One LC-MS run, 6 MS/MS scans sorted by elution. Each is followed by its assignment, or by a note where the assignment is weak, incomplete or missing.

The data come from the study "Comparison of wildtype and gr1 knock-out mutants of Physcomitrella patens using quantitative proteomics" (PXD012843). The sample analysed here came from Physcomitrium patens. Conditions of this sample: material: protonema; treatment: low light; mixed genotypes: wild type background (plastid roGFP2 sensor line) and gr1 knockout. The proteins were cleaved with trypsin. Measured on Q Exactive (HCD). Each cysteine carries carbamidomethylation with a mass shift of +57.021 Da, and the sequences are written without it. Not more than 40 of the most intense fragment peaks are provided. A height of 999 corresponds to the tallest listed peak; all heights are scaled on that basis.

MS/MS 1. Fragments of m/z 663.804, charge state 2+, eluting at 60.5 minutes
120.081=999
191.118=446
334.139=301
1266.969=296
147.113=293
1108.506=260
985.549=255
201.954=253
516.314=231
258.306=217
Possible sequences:
1) FADENSM[+15.9949]NAAIK | 0.80
Assigned peaks: 147.113: y1 +K, 516.314: y5, 1108.506: y10, 334.139: b3 +FAD, 191.118: a2, 120.081: F immonium

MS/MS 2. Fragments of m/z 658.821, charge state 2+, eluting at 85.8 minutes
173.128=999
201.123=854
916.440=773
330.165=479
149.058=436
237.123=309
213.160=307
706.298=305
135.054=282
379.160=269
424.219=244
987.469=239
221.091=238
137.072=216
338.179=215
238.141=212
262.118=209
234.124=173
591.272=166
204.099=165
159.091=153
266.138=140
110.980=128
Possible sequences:
1) SLEAPLN[+0.9840]GNDASK | 0.90
Mods: deamidation on N7
Assigned peaks: 591.272: y6, 706.298: y7 +N[+0.9840], 916.440: y9 +PL, 987.469: y10 +A, 201.123: b2 +SL, 330.165: b3 +E, 173.128: a2

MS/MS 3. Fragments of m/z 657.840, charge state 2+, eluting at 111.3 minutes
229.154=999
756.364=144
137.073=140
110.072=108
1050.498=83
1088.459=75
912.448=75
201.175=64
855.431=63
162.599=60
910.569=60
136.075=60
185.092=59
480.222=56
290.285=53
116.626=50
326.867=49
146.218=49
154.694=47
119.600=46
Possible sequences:
1) IYVHDGAVGSSPL | 0.85
Mods: none
Peptide ends: one end was not made by the enzyme
Assigned peaks: 229.154: y2 +PL, 756.364: b7, 855.431: b8 +V, 912.448: b9 +G, 185.092: int(SP), 110.072: H immonium, 136.075: Y immonium

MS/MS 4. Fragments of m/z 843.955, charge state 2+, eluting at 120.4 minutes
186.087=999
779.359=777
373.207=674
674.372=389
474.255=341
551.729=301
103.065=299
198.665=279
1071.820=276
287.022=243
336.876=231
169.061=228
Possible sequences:
1) GQIEETQIIVTTPEK as its M+1 isotope | 0.90
Mods: none
Assigned peaks: 373.207: y3 +PEK, 474.255: y4 +T, 674.372: y6 +VT, 186.087: b2 +GQ, 169.061: b2-NH3

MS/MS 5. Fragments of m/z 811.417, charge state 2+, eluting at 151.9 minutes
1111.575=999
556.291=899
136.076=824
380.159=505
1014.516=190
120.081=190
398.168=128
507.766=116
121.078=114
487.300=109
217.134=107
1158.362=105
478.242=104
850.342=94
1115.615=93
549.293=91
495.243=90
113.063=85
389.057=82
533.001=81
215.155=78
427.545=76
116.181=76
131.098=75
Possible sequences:
1) FSYLPPLSDDQIAR | 0.90
Mods: none
Peptide ends: one end was not made by the enzyme
Assigned peaks: 487.300: y4, 1014.516: y9, 507.766: y9 2+, 1111.575: y10 +P, 556.291: y10 2+, 398.168: b3 +FSY, 380.159: b3-H2O, 120.081: F immonium, 136.076: Y immonium

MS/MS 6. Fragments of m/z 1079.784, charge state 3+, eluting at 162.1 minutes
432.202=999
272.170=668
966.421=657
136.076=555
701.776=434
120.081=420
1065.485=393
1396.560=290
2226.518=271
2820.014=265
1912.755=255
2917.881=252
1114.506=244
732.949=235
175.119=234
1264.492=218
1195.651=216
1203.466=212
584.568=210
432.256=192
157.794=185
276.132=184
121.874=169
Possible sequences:
1) DGLM[+15.9949]ATHDEDTEAYFQDSEVNCFLCPR as its M+1 isotope | 0.60
Assigned peaks: 175.119: y1 +R, 272.170: y2 +P, 432.202: y3 +C, 966.421: y7, 1065.485: y8 +V, 701.776: b13 2+, 1264.492: b22-NH3 2+, 276.132: int(FQ), 120.081: F immonium, 136.076: Y immonium